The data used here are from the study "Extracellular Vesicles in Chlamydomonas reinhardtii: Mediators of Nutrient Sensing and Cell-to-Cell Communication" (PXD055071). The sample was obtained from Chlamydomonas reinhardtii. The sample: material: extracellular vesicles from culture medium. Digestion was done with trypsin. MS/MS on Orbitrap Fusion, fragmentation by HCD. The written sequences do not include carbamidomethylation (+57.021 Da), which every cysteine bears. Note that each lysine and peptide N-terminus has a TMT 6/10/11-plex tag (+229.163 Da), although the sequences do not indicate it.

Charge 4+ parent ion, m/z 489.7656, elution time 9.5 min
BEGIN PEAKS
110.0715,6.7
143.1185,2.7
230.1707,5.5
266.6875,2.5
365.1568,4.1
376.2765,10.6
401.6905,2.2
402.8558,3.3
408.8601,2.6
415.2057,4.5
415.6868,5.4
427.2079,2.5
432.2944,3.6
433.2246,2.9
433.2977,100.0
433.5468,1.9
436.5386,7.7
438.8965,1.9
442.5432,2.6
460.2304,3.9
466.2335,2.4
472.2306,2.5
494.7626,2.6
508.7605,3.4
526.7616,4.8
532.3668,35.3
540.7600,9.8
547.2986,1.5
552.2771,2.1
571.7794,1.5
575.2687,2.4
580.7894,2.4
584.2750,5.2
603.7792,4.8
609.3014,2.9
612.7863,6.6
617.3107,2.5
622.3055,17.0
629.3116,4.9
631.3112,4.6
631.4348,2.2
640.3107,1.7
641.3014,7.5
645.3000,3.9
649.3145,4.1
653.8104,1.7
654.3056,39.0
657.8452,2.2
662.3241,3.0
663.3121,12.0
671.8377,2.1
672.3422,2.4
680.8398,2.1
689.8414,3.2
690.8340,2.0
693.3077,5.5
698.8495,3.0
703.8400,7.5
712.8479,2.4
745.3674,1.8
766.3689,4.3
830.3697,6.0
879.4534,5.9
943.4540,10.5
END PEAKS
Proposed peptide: M(+15.99)SGGDHLHSGTVVGK
Probability correct: 99%
Modified residues: oxidation on M1
Error: +1.7 ppm
Backbone bonds with an ion: 10 of 14
Protein match: Ribulose bisphosphate carboxylase large chain (rbcL, P00877)
Measured neutral mass: 1955.033 Da
Order taken from the database: M1-D5
Interpreted peaks: 110.0715 immonium H, 230.1707 cleaved tag, 266.6875 y3++, 376.2765 y1+, 408.8601 b10+++, 415.6868 b6++, 433.2977 y2+, 442.5432 b11+++, 472.2306 b7++, 532.3668 y3+, 540.7600 b8++, 575.2687 b9-H2O++, 584.2750 b9++, 603.7792 b10-H2O++, 612.7863 b10++, 629.3116 b5-CH4SO+, 631.4348 y4+, 654.3056 b11-H2O++, 663.3121 b11++, 693.3077 b5+, 703.8400 b12-H2O++, 712.8479 b12++, 766.3689 b6-CH4SO+, 830.3697 b6+, 879.4534 b7-CH4SO+, 943.4540 b7+